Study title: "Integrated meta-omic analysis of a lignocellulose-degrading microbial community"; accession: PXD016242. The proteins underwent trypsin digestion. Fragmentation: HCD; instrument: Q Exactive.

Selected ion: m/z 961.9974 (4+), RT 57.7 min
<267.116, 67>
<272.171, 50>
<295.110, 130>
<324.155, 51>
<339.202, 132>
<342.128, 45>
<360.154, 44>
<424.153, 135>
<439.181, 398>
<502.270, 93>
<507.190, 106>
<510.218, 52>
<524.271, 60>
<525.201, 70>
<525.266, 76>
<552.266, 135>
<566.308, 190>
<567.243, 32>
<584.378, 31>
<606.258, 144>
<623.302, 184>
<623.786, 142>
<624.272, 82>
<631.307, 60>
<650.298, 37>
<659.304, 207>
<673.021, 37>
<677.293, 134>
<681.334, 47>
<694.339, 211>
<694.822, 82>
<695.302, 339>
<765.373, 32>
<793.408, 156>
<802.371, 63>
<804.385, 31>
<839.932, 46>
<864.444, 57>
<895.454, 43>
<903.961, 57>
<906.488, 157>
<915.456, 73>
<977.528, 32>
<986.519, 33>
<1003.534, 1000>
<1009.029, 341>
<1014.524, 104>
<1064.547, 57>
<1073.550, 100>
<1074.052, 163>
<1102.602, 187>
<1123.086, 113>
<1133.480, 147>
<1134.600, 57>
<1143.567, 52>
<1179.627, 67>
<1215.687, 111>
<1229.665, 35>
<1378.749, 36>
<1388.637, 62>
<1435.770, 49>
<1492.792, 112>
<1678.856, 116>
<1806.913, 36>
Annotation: no ion series assigned
Candidates, best first: unassigned